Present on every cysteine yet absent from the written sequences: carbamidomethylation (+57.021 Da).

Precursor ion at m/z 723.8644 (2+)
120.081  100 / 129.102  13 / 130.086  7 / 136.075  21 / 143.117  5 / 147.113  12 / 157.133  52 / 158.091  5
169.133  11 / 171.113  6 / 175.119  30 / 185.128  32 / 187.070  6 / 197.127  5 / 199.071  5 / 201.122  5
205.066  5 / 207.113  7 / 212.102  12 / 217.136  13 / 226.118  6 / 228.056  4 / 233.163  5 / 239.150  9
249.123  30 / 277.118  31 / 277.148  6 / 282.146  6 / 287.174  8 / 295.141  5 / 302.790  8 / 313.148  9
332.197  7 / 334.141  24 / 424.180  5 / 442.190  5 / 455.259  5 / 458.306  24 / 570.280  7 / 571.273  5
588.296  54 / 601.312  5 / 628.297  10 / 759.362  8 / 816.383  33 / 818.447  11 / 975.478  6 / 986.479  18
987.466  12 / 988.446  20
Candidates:
- AIFEGLGGNPNTEK (0.99)
Modifications: none
Intensity explained: 62%
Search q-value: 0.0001
Protein: DNA topoisomerase (traE, B1VJ64)
Species: Proteus mirabilis
Measured neutral mass: 1445.714 Da
Peak annotations: [(147.113, "y1 +K"), (588.296, "y5"), (759.362, "y7 +GN"), (816.383, "y8 +G"), (185.128, "b2 +AI"), (332.197, "b3 +F"), (129.102, "y1-H2O"), (130.086, "y1-NH3"), (571.273, "y5-NH3"), (157.133, "a2"), (143.117, "internal GL-CO"), (171.113, "internal GL"), (187.070, "internal EG"), (212.102, "internal NP"), (249.123, "internal FE-CO"), (277.118, "internal FE"), (295.141, "internal PNT-H2O"), (313.148, "internal PNT"), (334.141, "internal FEG"), (442.190, "internal PNTE"), (120.081, "imm F")]

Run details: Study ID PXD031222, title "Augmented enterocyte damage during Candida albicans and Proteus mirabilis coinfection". Organisms in this study: Candida albicans and Proteus mirabilis HI4320. The study asks why coinfection of enterocytes with Candida albicans and Proteus mirabilis causes more host cell damage than either microbe alone. For proteomics, P. mirabilis was grown in plain cell culture medium (KBM) or in Candida-conditioned KBM (CCM) for 5 h. Bacterial pellets (proteome) and supernatants (secretome) were analysed to compare hemolysin HpmA abundance. Conditions of this sample: strain: HI4320; medium: KBM cell culture medium; treatment: none (unconditioned medium); time: 5 h. Peptides were produced with trypsin as the protease. Source instrument: Q Exactive HF.